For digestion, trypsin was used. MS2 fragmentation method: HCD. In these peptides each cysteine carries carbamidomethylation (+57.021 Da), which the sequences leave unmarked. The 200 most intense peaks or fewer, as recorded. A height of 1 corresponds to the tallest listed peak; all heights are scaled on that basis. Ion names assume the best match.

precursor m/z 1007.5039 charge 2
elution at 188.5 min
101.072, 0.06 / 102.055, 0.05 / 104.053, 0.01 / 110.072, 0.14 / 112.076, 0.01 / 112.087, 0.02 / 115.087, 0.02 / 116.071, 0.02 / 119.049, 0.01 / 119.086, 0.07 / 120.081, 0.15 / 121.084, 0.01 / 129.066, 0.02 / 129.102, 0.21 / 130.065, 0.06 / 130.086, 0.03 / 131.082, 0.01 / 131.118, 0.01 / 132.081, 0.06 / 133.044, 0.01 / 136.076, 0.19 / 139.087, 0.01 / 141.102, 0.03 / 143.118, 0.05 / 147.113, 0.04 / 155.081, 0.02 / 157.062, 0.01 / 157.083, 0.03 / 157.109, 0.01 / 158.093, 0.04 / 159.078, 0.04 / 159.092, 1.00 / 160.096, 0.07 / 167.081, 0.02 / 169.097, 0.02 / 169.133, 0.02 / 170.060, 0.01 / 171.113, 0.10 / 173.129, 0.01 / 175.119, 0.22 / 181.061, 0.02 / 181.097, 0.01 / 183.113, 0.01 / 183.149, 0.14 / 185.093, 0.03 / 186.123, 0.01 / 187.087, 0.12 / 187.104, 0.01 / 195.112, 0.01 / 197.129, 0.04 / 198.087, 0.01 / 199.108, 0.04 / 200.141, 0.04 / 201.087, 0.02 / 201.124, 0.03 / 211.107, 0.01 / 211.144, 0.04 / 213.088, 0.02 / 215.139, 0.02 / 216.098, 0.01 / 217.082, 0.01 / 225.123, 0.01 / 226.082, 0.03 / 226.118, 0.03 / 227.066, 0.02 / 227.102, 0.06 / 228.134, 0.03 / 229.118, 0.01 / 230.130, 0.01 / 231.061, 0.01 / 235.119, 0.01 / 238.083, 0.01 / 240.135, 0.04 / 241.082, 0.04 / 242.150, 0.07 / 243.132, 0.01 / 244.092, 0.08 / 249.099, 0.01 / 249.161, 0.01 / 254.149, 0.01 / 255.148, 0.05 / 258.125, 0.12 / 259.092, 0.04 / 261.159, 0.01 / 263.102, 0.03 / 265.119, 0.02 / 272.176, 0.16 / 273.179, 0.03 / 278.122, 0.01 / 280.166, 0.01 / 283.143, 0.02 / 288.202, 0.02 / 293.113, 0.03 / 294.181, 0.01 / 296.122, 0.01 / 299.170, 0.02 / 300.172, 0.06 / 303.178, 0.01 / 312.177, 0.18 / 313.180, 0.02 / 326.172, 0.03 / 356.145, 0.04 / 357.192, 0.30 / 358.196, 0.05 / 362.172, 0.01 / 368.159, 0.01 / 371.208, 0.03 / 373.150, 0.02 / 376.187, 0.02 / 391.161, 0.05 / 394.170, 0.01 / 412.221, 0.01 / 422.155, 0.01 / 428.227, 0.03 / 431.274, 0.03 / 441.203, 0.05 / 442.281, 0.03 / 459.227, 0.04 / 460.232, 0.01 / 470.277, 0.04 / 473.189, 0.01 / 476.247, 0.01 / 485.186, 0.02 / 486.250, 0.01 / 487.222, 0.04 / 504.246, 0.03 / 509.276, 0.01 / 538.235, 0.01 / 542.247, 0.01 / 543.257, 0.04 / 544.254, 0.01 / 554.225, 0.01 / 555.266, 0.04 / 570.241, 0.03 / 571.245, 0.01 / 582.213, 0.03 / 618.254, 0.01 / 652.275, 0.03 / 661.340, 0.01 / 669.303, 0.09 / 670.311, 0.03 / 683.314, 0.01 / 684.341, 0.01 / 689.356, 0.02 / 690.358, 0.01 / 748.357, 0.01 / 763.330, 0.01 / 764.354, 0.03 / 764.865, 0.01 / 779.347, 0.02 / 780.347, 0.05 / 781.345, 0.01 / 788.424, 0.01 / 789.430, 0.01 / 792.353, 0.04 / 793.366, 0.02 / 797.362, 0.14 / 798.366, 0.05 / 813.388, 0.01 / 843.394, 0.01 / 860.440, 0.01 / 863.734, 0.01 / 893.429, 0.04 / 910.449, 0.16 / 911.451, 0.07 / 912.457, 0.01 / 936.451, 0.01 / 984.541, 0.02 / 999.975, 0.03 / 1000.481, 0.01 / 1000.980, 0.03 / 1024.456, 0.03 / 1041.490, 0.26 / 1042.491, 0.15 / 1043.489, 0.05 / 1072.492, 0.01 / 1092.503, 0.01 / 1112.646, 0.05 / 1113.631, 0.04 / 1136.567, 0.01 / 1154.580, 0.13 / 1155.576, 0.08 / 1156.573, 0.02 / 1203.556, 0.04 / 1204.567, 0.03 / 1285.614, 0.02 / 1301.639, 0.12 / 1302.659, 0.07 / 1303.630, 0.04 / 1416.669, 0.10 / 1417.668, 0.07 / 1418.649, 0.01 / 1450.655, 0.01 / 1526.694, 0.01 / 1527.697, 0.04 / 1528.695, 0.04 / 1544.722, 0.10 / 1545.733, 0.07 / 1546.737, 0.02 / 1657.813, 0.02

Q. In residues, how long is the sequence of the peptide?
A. 16 residues long.

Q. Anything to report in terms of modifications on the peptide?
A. No, none to report.

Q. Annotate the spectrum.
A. 175.12 [y1], 312.18 [y2], 555.27 [y4], 669.30 [y5], 797.36 [y6], 910.45 [y7], 1041.49 [y8], 1154.58 [y9], 1301.64 [y10], 1416.67 [y11], 1544.72 [y12], 1657.81 [y13], 171.11 [b2], 357.19 [b3], 470.28 [b4], 860.44 [b7], 157.11 [y1-H2O], 158.09 [y1-NH3], 538.24 [y4-NH3], 652.28 [y5-NH3], 779.35 [y6-H2O], 780.35 [y6-NH3], 893.43 [y7-NH3], 1024.46 [y8-NH3], 1136.57 [y9-H2O], 1527.70 [y12-NH3], 764.35 [y12-NH3^2], 843.39 [b7-NH3], 143.12 [a2], 442.28 [a4], 216.10 [internal QD-CO], 230.13 [internal AW-CO], 242.15 [internal IQ], 244.09 [internal QD], 258.13 [internal AW], 261.16 [internal FI], 263.10 [internal DF], 272.18 [internal WI-CO], 300.17 [internal WI], 371.21 [internal AWI], 376.19 [internal DFI], 391.16 [internal QDF], 428.23 [internal WIQ], 504.25 [internal IQDF], 543.26 [internal WIQD], 101.07 [imm(Q)], 102.06 [imm(E)], 104.05 [imm(M)], 110.07 [imm(H)], 112.09 [imm(R-NH3)], 120.08 [imm(F)], 159.09 [imm(W)], 121.08 [imm(F) M+1], 160.10 [imm(W) M+1], 273.18 [internal WI-CO M+1], 313.18 [y2 M+1], 358.20 [b3 M+1], 670.31 [y5 M+1], 781.35 [y6-NH3 M+1], 798.37 [y6 M+1], 911.45 [y7 M+1], 912.46 [y7 M+2], 1042.49 [y8 M+1], 1043.49 [y8 M+2], 1155.58 [y9 M+1], 1156.57 [y9 M+2], 1417.67 [y11 M+1], 1528.70 [y12-NH3 M+1], 1545.73 [y12 M+1], 1546.74 [y12 M+2]

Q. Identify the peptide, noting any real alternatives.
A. VAWIQDFIMLQNNEHR [99%]

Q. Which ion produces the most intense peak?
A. Assignment for m/z 159.092: imm(W), i.e. the immonium ion of tryptophan.

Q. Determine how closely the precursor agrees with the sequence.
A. The computed m/z is 1007.5018; the error is therefore +2.1 ppm.

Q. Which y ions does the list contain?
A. y1, y2, y4, y5, y6, y7, y8, y9, y10, y11, y12 and y13.

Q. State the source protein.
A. Cathepsin W (CTSW, P56202), residues 234 to 249.